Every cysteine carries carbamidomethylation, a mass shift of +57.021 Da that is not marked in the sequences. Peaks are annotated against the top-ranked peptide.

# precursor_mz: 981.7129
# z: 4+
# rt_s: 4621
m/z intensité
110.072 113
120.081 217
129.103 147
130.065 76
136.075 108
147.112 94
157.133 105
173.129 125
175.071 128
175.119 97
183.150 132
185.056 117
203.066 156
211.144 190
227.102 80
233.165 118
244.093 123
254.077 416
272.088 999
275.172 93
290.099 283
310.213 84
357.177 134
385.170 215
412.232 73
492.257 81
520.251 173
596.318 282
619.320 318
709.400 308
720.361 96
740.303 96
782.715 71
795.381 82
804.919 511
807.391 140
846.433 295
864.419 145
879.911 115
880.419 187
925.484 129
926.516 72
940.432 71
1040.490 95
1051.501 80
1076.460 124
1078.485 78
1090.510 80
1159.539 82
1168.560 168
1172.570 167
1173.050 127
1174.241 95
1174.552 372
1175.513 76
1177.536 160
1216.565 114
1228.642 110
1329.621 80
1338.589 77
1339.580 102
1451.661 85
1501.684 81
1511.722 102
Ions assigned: 147.11 (y1 +K), 275.17 (y2 +Q), 412.23 (y3 +H), 596.32 (y5 +PS), 709.40 (y6 +L), 1040.49 (y9 +SED), 879.91 (y15²⁺), 1173.05 (y20²⁺), 1216.57 (y21²⁺ +S), 1329.62 (y23²⁺ +PE), 1501.68 (y27²⁺), 1174.55 (y32³⁺), 203.07 (b2 +DS), 290.10 (b3 +S), 129.10 (y1-H2O), 807.39 (y7-NH3), 185.06 (b2-H2O), 272.09 (b3-H2O), 385.17 (b4-H2O), 175.07 (a2), 183.15 (internal LP-CO), 211.14 (internal LP), 227.10 (internal PE), 520.25 (internal PGDLH), 619.32 (internal PGDLHV), 110.07 (Imm-H), 120.08 (Imm-F), 880.42 (y15²⁺ iso1)
Possible identities:
- DSSLPGDLHVTSGPESPFNN(+0.98)IFNDVDKSEDLPSHQK	0.30
- DSSLPGDLHVTSGPESPFN(+0.98)NIFNDVDKSEDLPSHQK	0.30
- DSSLPGDLHVTSGPESPFNNIFN(+0.98)DVDKSEDLPSHQK	0.20
- anything else	0.20
From protein: Serine/threonine-protein kinase LMTK2 (LMTK2, Q8IWU2)

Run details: Species: Homo sapiens. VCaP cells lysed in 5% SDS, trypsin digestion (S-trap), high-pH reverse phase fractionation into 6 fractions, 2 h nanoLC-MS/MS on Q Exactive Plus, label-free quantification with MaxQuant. Sample details: strain: VCaP; material: prostate cancer cell line. Enzyme used for proteolysis: trypsin. Acquisition details: instrument Q Exactive Plus, fragmentation HCD.